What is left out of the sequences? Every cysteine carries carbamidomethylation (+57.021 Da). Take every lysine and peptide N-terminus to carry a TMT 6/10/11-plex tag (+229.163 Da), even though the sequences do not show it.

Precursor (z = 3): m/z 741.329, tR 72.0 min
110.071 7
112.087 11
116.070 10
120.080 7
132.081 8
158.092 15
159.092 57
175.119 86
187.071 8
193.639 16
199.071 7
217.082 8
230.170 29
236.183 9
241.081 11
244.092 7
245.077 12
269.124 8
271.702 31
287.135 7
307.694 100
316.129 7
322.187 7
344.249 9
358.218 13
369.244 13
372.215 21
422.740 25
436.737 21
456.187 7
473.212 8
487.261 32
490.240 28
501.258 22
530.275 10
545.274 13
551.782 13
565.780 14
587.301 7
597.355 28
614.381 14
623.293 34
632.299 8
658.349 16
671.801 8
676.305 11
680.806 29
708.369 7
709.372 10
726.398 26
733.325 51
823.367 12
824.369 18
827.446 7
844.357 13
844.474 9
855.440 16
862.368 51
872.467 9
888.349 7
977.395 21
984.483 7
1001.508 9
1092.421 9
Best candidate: RLDEEEEDN[Deamidated]EGGEWER, probability 99%
PTMs: deamidation on N9
Calculated mass: 2220.9610 Da
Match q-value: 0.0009
Species: Homo sapiens
Fragment matches:
  112.087 imm. R-NH3
  158.092 y1-NH3
  159.092 imm. W
  175.119 y1
  187.071 internal EG
  193.639 b1++
  217.082 internal DE-CO
  230.170 intact tag
  244.092 internal EGG
  245.077 internal DE
  287.135 y2-NH3
  307.694 b3++
  316.129 internal EW
  372.215 b4++
  436.737 b5++
  473.212 y3-NH3
  490.240 y3
  501.258 b6++
  565.780 b7++
  597.355 b3-NH3
  614.381 b3
  623.293 b8++
  671.801 b9-H2O++
  676.305 y5
  680.806 b9++
  726.398 b4-NH3
  733.325 y6
  844.357 y7-H2O
  844.474 a5
  855.440 b5-NH3
  862.368 y7
  872.467 b5
  977.395 y8
  984.483 b6-NH3
  1001.508 b6
  1092.421 y9

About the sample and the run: Sampled organism(s): Homo sapiens. The digestion used trypsin. Acquired on Q Exactive.